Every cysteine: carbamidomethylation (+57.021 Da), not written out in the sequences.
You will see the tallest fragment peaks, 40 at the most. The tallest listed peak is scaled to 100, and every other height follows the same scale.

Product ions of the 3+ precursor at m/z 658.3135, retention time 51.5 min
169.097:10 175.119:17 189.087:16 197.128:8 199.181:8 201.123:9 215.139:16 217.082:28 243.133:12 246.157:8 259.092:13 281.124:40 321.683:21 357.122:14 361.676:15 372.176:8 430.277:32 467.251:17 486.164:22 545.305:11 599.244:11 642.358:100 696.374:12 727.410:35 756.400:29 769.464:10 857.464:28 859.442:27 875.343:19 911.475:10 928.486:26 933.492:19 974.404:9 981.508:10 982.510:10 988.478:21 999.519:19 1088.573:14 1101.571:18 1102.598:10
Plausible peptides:
- EGGMEIEEVAATNPDALAR	99%
Modified residues: none; Formula: C81H133N23O32S; Calculated mass: 1971.9208 Da; Mass error: -1.1 ppm; Matched intensity: 52%; Cleavages seen: 9 of 18; From protein: Succinate--CoA ligase [ADP-forming] subunit beta (sucC, Q0RRK0); Protein positions: 137-155; Stretches of unproven order: E1-E8, A11-T12, A16-L17
Peak identities:
- 175.119: y1 +R
- 246.157: y2 +A
- 430.277: y4 +AL
- 545.305: y5 +D
- 642.358: y6 +P
- 321.683: y6^2
- 756.400: y7 +N
- 928.486: y9 +AT
- 999.519: y10 +A
- 875.343: b8
- 981.508: y10-H2O
- 357.122: b4-H2O
- 486.164: b5-H2O
- 599.244: b6-H2O
- 215.139: internal-EI-CO
- 243.133: internal-EI
- 259.092: internal-EE
- 372.176: internal-EIE
- 982.510: y10-H2O isotope

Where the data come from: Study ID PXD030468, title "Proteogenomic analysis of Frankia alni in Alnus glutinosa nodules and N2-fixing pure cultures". This sample is of Frankia alni origin. Proteogenomic comparison of the nitrogen-fixing actinobacterium Frankia alni in symbiosis (Alnus glutinosa root nodules, 21 days after inoculation) with nitrogen-replete pure cultures grown on propionate and ammonium. Proteins were quantified by spectral counting to find those more or less abundant in nodules. Sample details: strain: ACN14a. Digest: trypsin. Instrument of acquisition: Q Exactive HF.